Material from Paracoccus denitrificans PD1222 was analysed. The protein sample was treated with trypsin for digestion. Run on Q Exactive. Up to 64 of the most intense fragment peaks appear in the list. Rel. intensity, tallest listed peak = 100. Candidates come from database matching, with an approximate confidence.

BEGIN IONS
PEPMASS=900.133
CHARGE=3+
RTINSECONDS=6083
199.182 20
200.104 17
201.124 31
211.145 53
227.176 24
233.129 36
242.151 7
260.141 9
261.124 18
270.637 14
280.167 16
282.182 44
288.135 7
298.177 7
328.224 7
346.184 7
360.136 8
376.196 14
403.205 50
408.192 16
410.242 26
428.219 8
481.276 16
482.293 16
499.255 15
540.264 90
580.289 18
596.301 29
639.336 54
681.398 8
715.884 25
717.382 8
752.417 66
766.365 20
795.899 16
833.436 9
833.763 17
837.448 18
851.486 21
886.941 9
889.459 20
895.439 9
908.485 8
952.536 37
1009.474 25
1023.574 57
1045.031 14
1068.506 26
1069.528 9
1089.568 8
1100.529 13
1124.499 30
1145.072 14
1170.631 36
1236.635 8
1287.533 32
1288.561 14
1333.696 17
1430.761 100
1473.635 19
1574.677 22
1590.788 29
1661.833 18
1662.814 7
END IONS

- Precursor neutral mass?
  The neutral mass is 2697.377 Da, from (m/z − 1.00728) × 3.

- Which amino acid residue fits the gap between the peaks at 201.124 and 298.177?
  Peak-to-peak difference 97.053; matches proline (P), residue mass 97.053.

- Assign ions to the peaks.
  346.18 (y3) | 403.21 (y4) | 540.26 (y5) | 270.64 (y5^2) | 639.34 (y6) | 752.42 (y7) | 851.49 (y8) | 952.54 (y9) | 1023.57 (y10) | 1170.63 (y11) | 1333.70 (y12) | 1430.76 (y13) | 715.88 (y13^2) | 1590.79 (y14) | 795.90 (y14^2) | 1661.83 (y15) | 895.44 (y16^2) | 1045.03 (y19^2) | 201.12 (b2) | 298.18 (b3) | 482.29 (b5) | 681.40 (b7) | 886.94 (y16-17^2) | 1100.53 (y20-17^2) | 280.17 (b3-18) | 200.10 (int AQ) | 211.15 (int PL) | 233.13 (int PY-28) | 242.15 (int LQ) | 261.12 (int PY) | 282.18 (int PLA) | 360.14 (int QAC(cam)) | 408.19 (int PYF) | 410.24 (int PLAQ) | 428.22 (int QADL) | 481.28 (int PLAQA) | 596.30 (int PLAQAD)

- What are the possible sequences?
  VTPLAQADLQAC(cam)PYFATVLVHGNGR
How sure: very strong

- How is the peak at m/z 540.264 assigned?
  The peak at m/z 540.264 is assigned to y5, which represents the last 5 residues (HGNGR), charge 1+.